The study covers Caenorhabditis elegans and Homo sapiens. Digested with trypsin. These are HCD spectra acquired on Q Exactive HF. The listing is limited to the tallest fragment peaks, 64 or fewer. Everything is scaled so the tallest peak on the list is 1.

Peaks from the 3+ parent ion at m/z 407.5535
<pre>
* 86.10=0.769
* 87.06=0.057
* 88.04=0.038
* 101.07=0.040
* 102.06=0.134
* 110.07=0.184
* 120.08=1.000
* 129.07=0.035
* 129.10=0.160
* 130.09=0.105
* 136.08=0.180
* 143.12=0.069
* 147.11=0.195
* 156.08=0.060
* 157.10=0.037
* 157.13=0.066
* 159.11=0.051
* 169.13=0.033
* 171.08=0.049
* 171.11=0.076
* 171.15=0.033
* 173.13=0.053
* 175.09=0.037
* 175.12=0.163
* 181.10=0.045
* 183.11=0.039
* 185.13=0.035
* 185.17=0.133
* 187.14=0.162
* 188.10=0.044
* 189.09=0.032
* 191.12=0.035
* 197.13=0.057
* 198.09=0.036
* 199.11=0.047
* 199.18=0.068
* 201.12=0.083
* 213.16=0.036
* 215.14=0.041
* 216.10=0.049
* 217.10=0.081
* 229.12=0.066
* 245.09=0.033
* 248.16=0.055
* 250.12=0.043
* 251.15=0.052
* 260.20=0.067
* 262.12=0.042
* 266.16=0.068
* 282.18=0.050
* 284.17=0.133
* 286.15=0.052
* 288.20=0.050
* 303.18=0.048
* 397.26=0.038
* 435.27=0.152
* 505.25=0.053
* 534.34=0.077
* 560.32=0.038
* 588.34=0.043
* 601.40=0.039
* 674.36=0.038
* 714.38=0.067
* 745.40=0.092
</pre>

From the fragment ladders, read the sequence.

The 3+ precursor at m/z 407.5535 corresponds to a neutral mass of 1219.639 Da.

y ladder, starting at 19.018 for water plus a proton, read from the C-terminus:
y1 147.11: +128.09 = K
y2 284.17: +137.06 = H
y3 397.26: +113.09 = L/I
y4 560.32: +163.06 = Y
y5 674.36: +114.04 = N
y6 745.40: +71.04 = A
From: last y ion; to: whole peptide (MH+); difference: 475.25 = residues left unassigned

Partial sequence: [475.25]ANYLHK. Each L may be isoleucine.

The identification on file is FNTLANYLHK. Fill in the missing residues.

FNTL accounts for the 475.25 gap (calc. 475.243).
Calculated mass 1219.635 Da; observed 1219.639 Da.

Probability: 99%
Peak identities: 147.11: y1 +K | 284.17: y2 +H | 397.26: y3 +L | 560.32: y4 +Y | 674.36: y5 +N | 745.40: y6 +A | 262.12: b2 +FN | 129.10: y1-H2O | 130.09: y1-NH3 | 266.16: y2-H2O | 245.09: b2-NH3 | 157.13: internal LA-CO | 185.13: internal LA | 187.14: internal TL-CO | 188.10: internal NT-CO | 197.13: internal TL-H2O | 198.09: internal NT-H2O | 215.14: internal TL | 216.10: internal NT | 251.15: internal LH | 86.10: immonium L/I | 87.06: immonium N | 110.07: immonium H | 120.08: immonium F | 136.08: immonium Y